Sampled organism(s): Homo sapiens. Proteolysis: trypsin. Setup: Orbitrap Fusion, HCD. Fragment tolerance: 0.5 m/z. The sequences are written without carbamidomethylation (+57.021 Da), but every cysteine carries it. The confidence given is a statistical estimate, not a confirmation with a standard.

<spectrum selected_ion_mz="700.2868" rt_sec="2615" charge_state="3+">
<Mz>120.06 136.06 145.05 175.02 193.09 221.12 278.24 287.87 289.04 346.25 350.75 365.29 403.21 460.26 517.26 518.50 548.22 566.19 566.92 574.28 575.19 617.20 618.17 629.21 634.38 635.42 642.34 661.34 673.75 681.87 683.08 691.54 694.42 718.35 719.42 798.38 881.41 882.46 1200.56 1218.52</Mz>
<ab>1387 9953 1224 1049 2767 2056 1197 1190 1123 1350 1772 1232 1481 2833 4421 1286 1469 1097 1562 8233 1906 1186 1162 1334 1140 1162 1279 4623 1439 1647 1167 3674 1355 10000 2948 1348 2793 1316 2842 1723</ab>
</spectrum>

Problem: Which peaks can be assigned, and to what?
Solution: 175.02 y1 | 145.05 y3²⁺ | 346.25 y4 | 403.21 y5 | 460.26 y6 | 517.26 y7 | 574.28 y8 | 287.87 y8²⁺ | 661.34 y9 | 718.35 y10 | 881.41 y11 | 642.34 y17²⁺ | 221.12 b2 | 278.24 b3 | 365.29 b4 | 1218.52 b15 | 691.54 b16²⁺ | 548.22 b7-H2O | 798.38 b9-H2O | 193.09 a2 | 566.19 b7 or b14²⁺ | 694.42 precursor-H2O³⁺ | 136.06 immonium Y | 575.19 y8 isotope | 719.42 y10 isotope | 882.46 y11 isotope

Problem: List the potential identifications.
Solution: GYGSGGSSYGSGGGSYGSGGGGGGGR
How sure: 99%
Alternatives: none close

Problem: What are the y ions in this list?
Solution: y1, y3, y4, y5, y6, y7, y8, y9, y10, y11 and y17.

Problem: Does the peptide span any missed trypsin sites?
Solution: Zero missed sites.

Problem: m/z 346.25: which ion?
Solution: At m/z 346.25: y4, corresponding to the last 4 residues (GGGR), charge 1+.

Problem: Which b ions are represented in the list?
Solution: b2, b3, b4, b15 and b16.